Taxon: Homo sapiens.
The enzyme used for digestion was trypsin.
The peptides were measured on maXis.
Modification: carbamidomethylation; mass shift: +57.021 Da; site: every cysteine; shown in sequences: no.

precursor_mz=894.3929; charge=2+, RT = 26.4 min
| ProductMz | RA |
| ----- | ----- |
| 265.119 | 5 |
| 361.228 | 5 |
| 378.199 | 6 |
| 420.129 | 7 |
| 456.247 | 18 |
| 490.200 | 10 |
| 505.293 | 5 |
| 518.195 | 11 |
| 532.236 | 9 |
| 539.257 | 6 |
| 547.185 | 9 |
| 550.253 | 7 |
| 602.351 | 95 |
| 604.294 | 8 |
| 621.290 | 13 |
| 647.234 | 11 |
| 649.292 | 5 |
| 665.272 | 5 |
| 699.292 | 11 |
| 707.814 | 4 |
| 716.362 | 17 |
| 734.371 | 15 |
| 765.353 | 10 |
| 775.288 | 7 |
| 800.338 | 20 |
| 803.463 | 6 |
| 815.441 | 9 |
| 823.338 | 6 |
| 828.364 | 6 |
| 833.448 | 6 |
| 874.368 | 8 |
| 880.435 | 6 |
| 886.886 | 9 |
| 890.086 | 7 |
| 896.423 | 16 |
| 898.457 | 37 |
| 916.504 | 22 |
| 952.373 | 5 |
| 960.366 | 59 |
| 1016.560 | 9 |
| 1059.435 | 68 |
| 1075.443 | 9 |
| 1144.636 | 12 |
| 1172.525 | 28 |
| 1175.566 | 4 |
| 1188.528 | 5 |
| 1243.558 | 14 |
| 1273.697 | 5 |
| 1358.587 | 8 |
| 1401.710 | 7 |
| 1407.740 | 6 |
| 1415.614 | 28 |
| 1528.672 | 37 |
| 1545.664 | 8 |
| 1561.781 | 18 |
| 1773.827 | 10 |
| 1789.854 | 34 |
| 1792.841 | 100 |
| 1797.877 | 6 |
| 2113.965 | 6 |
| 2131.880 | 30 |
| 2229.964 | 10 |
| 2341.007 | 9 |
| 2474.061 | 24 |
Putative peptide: ADSRDPASDQM[Oxidation]QHWK
Certainty: fairly confident, 90%
Also possible: none close
Modified residues: oxidation on M11; Error: +1.1 ppm; Bond coverage: 4 of 14; Protein match: Catalase (CAT, P04040); Location: 2-16; Organism: Homo sapiens; Neutral mass: 1786.771 Da
Marked peaks: b8 (800.34) | y10 (1243.56) | y8 (1075.44) | y11 (1358.59)